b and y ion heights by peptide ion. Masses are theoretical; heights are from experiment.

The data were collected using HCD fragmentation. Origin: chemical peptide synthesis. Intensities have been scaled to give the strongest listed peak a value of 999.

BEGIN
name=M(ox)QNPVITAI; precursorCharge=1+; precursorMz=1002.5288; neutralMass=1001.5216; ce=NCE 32
203.139: 30 (y2) | 276.101: 769 (b2) | 304.187: 20 (y3) | 390.144: 999 (b3) | 417.271: 30 (y4) | 487.197: 160 (b4)
586.265: 340 (b5) | 613.392: 110 (y6) | 699.349: 110 (b6) | 800.397: 30 (b7) | 871.434: 10 (b8)
END

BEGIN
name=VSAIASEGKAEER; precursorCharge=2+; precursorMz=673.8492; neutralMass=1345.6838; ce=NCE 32
175.119: 190 (y1) | 187.108: 70 (b2) | 258.145: 240 (b3) | 304.162: 80 (y2) | 371.229: 70 (b4) | 433.204: 60 (y3)
442.266: 70 (b5) | 453.220: 90 (y8(2+)) | 488.738: 240 (y9(2+)) | 504.241: 110 (y4) | 545.280: 270 (y10(2+)) | 580.799: 290 (y11(2+))
624.315: 330 (y12(2+)) | 632.336: 60 (y5) | 689.358: 360 (y6) | 818.400: 150 (y7) | 905.432: 659 (y8) | 976.469: 999 (y9)
1043.537: 30 (b11) | 1089.553: 140 (y10) | 1160.591: 90 (y11) | 1247.623: 20 (y12)
END

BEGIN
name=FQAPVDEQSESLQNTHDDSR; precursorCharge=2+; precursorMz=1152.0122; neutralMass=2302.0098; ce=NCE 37
175.119: 120 (y1) | 262.151: 999 (y2) | 276.134: 749 (b2) | 347.171: 190 (b3) | 377.178: 310 (y3) | 492.205: 170 (y4)
629.264: 350 (y5) | 730.311: 290 (y6) | 844.354: 340 (y7) | 972.413: 230 (y8) | 978.930: 110 (y17(2+)) | 1085.497: 110 (y9)
1172.529: 280 (y10) | 1301.572: 140 (y11) | 1388.604: 270 (y12) | 1516.662: 100 (y13) | 1760.732: 90 (y15)
END

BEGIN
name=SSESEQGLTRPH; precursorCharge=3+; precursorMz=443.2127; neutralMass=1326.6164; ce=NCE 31
156.077: 999 (y1) | 175.071: 370 (b2) | 253.130: 460 (y2) | 255.643: 20 (y4(2+)) | 304.114: 60 (b3) | 312.185: 30 (y5(2+))
340.696: 110 (y6(2+)) | 404.725: 150 (y7(2+)) | 409.231: 200 (y3) | 469.246: 100 (y8(2+)) | 510.278: 709 (y4) | 512.762: 290 (y9(2+))
577.283: 120 (y10(2+)) | 620.799: 70 (y11(2+)) | 623.362: 240 (y5) | 680.384: 889 (y6) | 808.442: 270 (y7) | 937.485: 40 (y8)
1024.517: 30 (y9)
END

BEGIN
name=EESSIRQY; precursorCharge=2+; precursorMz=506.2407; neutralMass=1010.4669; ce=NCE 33
182.081: 440 (y1) | 259.092: 70 (b2) | 466.241: 350 (y3) | 579.325: 280 (y4) | 666.357: 290 (y5) | 702.342: 30 (b6)
753.389: 999 (y6) | 830.400: 40 (b7)
END

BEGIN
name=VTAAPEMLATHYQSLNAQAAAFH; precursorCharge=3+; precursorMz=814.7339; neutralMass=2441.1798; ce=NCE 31
156.077: 999 (y1) | 201.123: 240 (b2) | 272.160: 170 (b3) | 303.145: 210 (y2) | 343.198: 130 (b4) | 374.182: 120 (y3)
445.219: 120 (y4) | 516.257: 110 (y5) | 643.316: 20 (b12(2+)) | 644.315: 50 (y6) | 715.352: 80 (y7) | 729.350: 70 (y13(2+))
779.873: 40 (y14(2+)) | 829.395: 90 (y8) | 871.934: 50 (y16(2+)) | 937.454: 100 (y17(2+)) | 942.479: 30 (y9) | 1001.976: 50 (y18(2+))
1029.511: 80 (y10) | 1050.502: 390 (y19(2+)) | 1086.021: 40 (y20(2+)) | 1121.539: 90 (y21(2+)) | 1122.561: 60 (b11) | 1157.570: 80 (y11)
1172.063: 30 (y22(2+)) | 1320.633: 70 (y12) | 1457.692: 80 (y13) | 1558.740: 50 (y14)
END

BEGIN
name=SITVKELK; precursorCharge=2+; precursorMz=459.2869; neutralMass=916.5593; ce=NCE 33
147.113: 180 (y1) | 201.123: 310 (b2) | 260.197: 210 (y2) | 302.171: 100 (b3) | 308.705: 10 (y5(2+)) | 359.229: 200 (y6(2+))
389.239: 170 (y3) | 401.239: 10 (b4) | 415.771: 60 (y7(2+)) | 517.334: 350 (y4) | 616.403: 200 (y5) | 658.377: 80 (b6)
717.451: 999 (y6) | 771.461: 20 (b7)
END

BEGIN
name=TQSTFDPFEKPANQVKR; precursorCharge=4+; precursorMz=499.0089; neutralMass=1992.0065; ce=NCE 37
175.119: 150 (y1) | 230.114: 240 (b2) | 303.214: 60 (y2) | 317.146: 30 (b3) | 322.696: 20 (y5(2+)) | 358.214: 20 (y6(2+))
402.282: 70 (y3) | 406.231: 20 (y10(3+)) | 406.741: 260 (y7(2+)) | 438.582: 280 (y11(3+)) | 470.788: 170 (y8(2+)) | 476.925: 20 (y12(3+))
530.341: 60 (y4) | 535.309: 80 (y9(2+)) | 608.844: 180 (y10(2+)) | 644.384: 80 (y5) | 657.370: 400 (y11(2+)) | 714.883: 40 (y12(2+))
715.421: 120 (y6) | 788.418: 20 (y13(2+)) | 812.474: 999 (y7) | 940.569: 130 (y8) | 1069.611: 100 (y9) | 1216.680: 30 (y10)
END

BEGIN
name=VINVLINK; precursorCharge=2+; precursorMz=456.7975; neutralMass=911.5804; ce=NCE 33
147.113: 360 (y1) | 213.160: 350 (b2) | 244.166: 40 (y4(2+)) | 261.156: 599 (y2) | 327.203: 999 (b3) | 374.240: 450 (y3)
426.271: 70 (b4) | 487.324: 390 (y4) | 586.392: 180 (y5) | 700.435: 889 (y6) | 813.519: 180 (y7)
END

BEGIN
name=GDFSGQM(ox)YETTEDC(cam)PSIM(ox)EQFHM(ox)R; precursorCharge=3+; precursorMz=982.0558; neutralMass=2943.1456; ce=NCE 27
173.056: 50 (b2) | 175.119: 90 (y1) | 320.124: 280 (b3) | 322.154: 140 (y2) | 407.156: 270 (b4) | 432.195: 50 (y6(2+))
459.213: 180 (y3) | 464.178: 130 (b5) | 505.713: 100 (y7(2+)) | 562.255: 90 (y8(2+)) | 592.236: 160 (b6) | 605.771: 60 (y9(2+))
606.282: 210 (y4) | 654.297: 689 (y10(2+)) | 734.312: 559 (y11(2+)) | 739.272: 200 (b7) | 791.826: 240 (y12(2+)) | 856.347: 210 (y13(2+))
863.383: 150 (y6) | 902.335: 140 (b8) | 906.871: 410 (y14(2+)) | 957.395: 909 (y15(2+)) | 1010.418: 260 (y7) | 1021.916: 659 (y16(2+))
1031.377: 130 (b9) | 1103.448: 999 (y17(2+)) | 1123.502: 70 (y8) | 1132.425: 50 (b10) | 1176.966: 739 (y18(2+)) | 1210.534: 70 (y9)
1233.473: 90 (b11) | 1240.995: 100 (y19(2+)) | 1269.506: 460 (y20(2+)) | 1307.587: 290 (y10) | 1313.022: 270 (y21(2+)) | 1467.618: 60 (y11)
1477.542: 50 (b13) | 1582.645: 50 (y12)
END

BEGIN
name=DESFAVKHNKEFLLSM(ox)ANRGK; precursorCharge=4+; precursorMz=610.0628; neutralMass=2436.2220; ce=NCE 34
147.113: 220 (y1) | 204.134: 40 (y2) | 245.077: 999 (b2) | 273.161: 40 (y5(2+)) | 332.109: 270 (b3) | 346.679: 50 (y6(2+))
360.235: 40 (y3) | 390.195: 280 (y7(2+)) | 446.737: 90 (y8(2+)) | 474.278: 200 (y4) | 503.279: 100 (y9(2+)) | 545.315: 559 (y5)
550.214: 40 (b5) | 554.291: 80 (y14(3+)) | 576.813: 90 (y10(2+)) | 596.989: 80 (y15(3+)) | 630.012: 80 (y16(3+)) | 641.335: 40 (y11(2+))
653.691: 220 (y17(3+)) | 692.351: 250 (y6) | 702.714: 120 (y18(3+)) | 705.382: 60 (y12(2+)) | 716.846: 40 (b12(2+)) | 731.725: 240 (y19(3+))
764.379: 70 (b20(3+)) | 773.388: 100 (b13(2+)) | 779.383: 689 (y7) | 830.933: 270 (y14(2+)) | 892.467: 300 (y8) | 894.981: 90 (y15(2+))
944.515: 30 (y16(2+)) | 1005.551: 90 (y9) | 1152.619: 30 (y10) | 1281.662: 50 (y11)
END

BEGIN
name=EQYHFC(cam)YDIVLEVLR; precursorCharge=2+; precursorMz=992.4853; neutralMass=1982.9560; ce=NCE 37
175.119: 350 (y1) | 258.108: 300 (b2) | 288.203: 60 (y2) | 387.271: 230 (y3) | 421.172: 40 (b3) | 516.314: 110 (y4)
558.231: 130 (b4) | 629.398: 150 (y5) | 705.299: 40 (b5) | 728.466: 160 (y6) | 782.403: 220 (y12(2+)) | 841.551: 569 (y7)
956.578: 260 (y8) | 1119.641: 390 (y9) | 1143.420: 30 (b8) | 1256.504: 50 (b9) | 1279.672: 779 (y10) | 1426.740: 999 (y11)
1563.799: 180 (y12)
END

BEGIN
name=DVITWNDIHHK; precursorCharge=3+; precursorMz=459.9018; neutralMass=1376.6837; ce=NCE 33
147.113: 480 (y1) | 215.103: 490 (b2) | 284.172: 480 (y2) | 382.196: 30 (y6(2+)) | 421.231: 390 (y3) | 475.236: 310 (y7(2+))
525.759: 400 (y8(2+)) | 534.315: 250 (y4) | 582.301: 90 (y9(2+)) | 649.342: 320 (y5) | 763.385: 999 (y6) | 949.464: 549 (y7)
1050.512: 270 (y8)
END